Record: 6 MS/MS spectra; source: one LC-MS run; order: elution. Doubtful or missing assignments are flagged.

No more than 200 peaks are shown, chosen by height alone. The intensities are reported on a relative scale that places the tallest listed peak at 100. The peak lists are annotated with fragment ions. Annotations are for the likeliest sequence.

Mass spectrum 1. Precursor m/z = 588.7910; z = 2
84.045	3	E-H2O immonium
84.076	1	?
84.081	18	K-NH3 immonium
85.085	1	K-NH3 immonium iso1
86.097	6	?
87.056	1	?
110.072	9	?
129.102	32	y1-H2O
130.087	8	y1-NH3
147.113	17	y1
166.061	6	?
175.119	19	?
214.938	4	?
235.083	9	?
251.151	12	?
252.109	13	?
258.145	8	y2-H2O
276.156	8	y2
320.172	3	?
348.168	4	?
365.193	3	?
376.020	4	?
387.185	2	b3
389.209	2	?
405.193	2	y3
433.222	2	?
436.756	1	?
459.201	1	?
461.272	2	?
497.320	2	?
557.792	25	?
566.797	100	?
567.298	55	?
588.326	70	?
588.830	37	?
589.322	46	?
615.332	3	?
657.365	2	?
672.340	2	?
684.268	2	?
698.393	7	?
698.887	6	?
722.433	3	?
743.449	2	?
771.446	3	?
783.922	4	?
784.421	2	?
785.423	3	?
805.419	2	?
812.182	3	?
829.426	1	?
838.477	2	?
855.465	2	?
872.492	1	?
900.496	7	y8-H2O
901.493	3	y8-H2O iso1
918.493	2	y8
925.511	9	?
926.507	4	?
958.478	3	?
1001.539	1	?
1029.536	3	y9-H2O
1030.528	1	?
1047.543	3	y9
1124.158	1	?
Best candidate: EEKAGKEEEK
Est. probability: 0.90
Chemical formula: C48H81N13O21
Calculated monoisotopic mass: 1175.5670 Da
Protein match: Remodeling and spacing factor 1 (Rsf1, E9PWW9)
Taxon: Mus musculus

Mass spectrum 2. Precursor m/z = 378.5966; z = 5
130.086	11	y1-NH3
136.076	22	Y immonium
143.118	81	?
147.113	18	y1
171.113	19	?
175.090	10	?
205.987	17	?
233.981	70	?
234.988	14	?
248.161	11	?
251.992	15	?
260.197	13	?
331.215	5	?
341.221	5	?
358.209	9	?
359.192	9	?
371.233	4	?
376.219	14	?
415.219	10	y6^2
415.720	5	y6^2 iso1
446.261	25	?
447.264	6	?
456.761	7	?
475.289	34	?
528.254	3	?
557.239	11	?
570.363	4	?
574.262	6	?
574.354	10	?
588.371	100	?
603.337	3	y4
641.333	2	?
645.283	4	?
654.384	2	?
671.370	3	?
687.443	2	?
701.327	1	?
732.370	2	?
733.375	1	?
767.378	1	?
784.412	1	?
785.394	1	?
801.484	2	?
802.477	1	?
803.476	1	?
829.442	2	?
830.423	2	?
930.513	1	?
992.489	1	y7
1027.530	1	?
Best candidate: KDPVNETLYPEHYRK
Est. probability: 0.90
Chemical formula: C85H129N23O26
Calculated monoisotopic mass: 1887.9479 Da
Protein match: DNA (cytosine-5)-methyltransferase 1 (Dnmt1, P13864)
Taxon: Mus musculus

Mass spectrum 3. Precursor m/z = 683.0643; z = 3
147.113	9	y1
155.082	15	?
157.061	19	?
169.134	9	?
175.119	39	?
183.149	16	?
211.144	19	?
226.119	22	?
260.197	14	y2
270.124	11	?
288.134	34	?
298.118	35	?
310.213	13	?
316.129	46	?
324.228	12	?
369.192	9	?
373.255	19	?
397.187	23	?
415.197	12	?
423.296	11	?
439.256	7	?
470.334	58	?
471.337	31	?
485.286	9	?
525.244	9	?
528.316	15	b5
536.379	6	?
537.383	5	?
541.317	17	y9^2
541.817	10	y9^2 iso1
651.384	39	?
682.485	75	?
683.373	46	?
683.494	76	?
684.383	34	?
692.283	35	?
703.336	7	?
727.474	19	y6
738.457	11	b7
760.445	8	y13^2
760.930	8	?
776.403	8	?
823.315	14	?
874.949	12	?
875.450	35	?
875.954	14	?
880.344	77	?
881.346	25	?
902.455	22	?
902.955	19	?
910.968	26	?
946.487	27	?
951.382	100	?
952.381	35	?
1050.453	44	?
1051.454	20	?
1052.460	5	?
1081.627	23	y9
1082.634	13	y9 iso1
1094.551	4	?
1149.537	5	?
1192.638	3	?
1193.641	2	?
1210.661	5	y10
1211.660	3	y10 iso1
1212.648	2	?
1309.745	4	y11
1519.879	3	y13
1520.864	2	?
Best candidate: TKQAVPIVEPQEPEIKLK
Est. probability: 0.90
Chemical formula: C93H159N23O28
Calculated monoisotopic mass: 2046.1725 Da
Protein match: Transcription factor 20 (Tcf20, Q9EPQ8)
Taxon: Mus musculus

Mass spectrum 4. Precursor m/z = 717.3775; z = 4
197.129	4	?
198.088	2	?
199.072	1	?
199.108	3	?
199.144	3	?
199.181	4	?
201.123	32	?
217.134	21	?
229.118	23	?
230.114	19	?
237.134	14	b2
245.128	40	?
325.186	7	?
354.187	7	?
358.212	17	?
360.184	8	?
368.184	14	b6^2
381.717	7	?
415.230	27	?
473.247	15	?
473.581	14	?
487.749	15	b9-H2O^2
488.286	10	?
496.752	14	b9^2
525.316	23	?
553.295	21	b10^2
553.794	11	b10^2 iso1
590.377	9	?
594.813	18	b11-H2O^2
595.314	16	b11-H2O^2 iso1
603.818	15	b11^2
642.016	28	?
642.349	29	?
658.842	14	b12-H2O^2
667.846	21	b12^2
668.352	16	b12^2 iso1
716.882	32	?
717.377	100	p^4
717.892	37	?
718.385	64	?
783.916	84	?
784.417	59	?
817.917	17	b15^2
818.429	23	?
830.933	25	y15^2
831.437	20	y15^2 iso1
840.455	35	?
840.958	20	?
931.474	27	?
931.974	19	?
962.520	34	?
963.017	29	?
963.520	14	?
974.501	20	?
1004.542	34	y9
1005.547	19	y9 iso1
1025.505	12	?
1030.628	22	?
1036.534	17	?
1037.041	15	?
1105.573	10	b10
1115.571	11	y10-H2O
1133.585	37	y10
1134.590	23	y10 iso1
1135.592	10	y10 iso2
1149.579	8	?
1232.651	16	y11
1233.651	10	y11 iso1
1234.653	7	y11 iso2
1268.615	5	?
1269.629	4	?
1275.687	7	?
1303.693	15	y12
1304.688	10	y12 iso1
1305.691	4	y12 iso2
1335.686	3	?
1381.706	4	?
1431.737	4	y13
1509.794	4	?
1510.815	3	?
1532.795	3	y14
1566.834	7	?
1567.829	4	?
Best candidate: HVM[Oxidation]TLHVSALTQTQAVEGEIDLAKMK
Est. probability: 0.90
Chemical formula: C123H208N34O40S2
Calculated monoisotopic mass: 2865.4728 Da
Protein match: DNA replication licensing factor MCM5 (Mcm5, P49718)
Taxon: Mus musculus
Probable co-eluting peptide: VEPFLPGHYEVLDLKPNGK (3+), giving b2 229.118, y4 415.230, y11 1275.687, b12 1381.706, y14 1566.834

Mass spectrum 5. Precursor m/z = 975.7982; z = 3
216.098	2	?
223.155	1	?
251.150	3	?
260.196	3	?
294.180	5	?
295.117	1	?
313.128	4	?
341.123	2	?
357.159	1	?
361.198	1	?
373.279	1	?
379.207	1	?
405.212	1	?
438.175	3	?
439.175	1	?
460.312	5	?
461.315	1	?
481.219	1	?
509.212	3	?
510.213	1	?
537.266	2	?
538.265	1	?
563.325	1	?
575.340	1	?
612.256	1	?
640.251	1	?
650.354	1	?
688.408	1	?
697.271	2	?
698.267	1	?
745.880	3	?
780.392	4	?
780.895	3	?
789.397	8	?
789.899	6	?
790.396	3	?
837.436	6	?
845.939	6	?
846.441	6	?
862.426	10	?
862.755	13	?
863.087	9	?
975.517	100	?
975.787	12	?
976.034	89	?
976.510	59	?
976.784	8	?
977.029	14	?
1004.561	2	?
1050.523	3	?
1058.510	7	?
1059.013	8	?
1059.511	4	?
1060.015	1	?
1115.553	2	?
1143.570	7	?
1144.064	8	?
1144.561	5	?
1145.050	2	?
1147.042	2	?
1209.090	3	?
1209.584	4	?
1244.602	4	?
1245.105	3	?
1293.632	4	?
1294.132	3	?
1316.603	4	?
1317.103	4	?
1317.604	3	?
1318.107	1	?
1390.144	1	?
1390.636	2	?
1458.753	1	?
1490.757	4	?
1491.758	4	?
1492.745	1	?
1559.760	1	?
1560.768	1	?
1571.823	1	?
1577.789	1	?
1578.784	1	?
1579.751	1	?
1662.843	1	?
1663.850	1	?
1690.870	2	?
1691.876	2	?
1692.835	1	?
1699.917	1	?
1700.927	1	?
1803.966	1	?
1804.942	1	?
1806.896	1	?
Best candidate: not identified
Several fragments fit a peptide of similar m/z: HLQLAIRGDEELDSLIK (2+), giving b2 251.150, y2 260.196, y3 373.279, b3 379.207, y4 460.312, y5 575.340, b9 1004.561, b13 1490.757, b14 1577.789, b15 1690.870, y15 1699.917, b16 1803.966

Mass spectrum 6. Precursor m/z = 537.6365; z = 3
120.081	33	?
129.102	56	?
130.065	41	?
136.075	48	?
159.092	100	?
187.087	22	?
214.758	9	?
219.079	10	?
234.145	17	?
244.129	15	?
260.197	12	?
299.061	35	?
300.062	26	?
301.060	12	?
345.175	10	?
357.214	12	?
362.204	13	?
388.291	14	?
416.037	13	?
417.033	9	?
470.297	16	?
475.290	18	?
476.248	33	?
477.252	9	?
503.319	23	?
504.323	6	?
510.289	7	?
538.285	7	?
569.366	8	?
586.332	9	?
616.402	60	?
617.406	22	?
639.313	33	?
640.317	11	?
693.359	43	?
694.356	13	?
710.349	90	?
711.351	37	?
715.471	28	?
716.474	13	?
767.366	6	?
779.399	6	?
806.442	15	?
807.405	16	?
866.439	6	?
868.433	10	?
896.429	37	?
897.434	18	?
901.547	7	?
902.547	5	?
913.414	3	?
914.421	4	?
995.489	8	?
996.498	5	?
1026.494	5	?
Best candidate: no peptide assigned
Several fragments fit a peptide of similar m/z: YDKTWLLSMIQSK (3+), giving y2 234.145, y3 362.204, y4 475.290, y6 693.359, y7 806.442, b6 807.405

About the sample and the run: Organism of origin: Mus musculus. Sample conditions: material: nuclear extract; extract: GFP-trap immunoprecipitate. The digest was prepared with trypsin. Recorded with HCD fragmentation (instrument: Q Exactive HF-X).